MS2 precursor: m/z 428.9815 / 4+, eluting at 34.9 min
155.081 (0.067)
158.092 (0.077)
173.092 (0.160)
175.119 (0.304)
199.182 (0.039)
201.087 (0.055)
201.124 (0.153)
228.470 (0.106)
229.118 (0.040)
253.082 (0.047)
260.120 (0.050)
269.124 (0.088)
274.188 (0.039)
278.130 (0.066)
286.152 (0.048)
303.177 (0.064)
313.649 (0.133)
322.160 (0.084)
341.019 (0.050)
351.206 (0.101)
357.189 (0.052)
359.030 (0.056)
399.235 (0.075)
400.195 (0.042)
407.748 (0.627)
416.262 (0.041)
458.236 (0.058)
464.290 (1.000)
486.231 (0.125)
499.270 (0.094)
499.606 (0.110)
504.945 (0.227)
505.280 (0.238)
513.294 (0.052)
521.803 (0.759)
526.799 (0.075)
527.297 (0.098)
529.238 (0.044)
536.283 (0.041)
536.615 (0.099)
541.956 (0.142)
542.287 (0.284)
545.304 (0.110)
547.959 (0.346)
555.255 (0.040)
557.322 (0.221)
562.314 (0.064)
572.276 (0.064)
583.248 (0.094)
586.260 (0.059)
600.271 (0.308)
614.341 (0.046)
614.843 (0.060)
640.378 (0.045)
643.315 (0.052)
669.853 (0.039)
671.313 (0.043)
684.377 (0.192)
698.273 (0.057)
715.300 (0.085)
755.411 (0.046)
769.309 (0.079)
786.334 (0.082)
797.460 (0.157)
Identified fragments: 464.290 y7++, 521.803 y8++, 407.748 y6++, 547.959 y13+++, 600.271 b5+, 175.119 y1+, 505.280 y12+++ isotope, 504.945 y12+++, 557.322 y9++, 684.377 y5-NH3+, 173.092 a2+, 797.460 y6-NH3+, 201.124 internal-DI-CO, 486.231 b4+, 545.304 y4+, 351.206 y5++, 527.297 y4-H2O+, 583.248 b5-NH3+, 786.334 b7+, 769.309 b7-NH3+, 158.092 y1-NH3+, 399.235 y3-NH3+, 572.276 a5+, 614.843 y10++ isotope, 458.236 a4+, 201.087 b2+, 357.189 b3+, 643.315 a6+, 513.294 y8-NH3++, 286.152 internal-ER, 614.341 y10++, 529.238 internal-EREN, 671.313 b6+, 400.195 internal-REN, 416.262 y3+, 229.118 internal-DI, 669.853 y11-H2O++
Possible identities:
#1 AERENADIIREQIR (prob. 99%)
PTMs: none | Elemental formula: C70H121N25O25 | Calculated monoisotopic mass: 1711.8965 Da | Matched intensity: 75% | Cleavages seen: 12 of 13 | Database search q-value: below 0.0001 | Precursor neutral mass: 1711.897 Da

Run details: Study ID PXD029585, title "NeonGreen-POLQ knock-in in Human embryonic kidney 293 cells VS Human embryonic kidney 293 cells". The sample derives from Homo sapiens. The protease here was trypsin. Fragmentation by HCD; spectra measured on Orbitrap Exploris 480.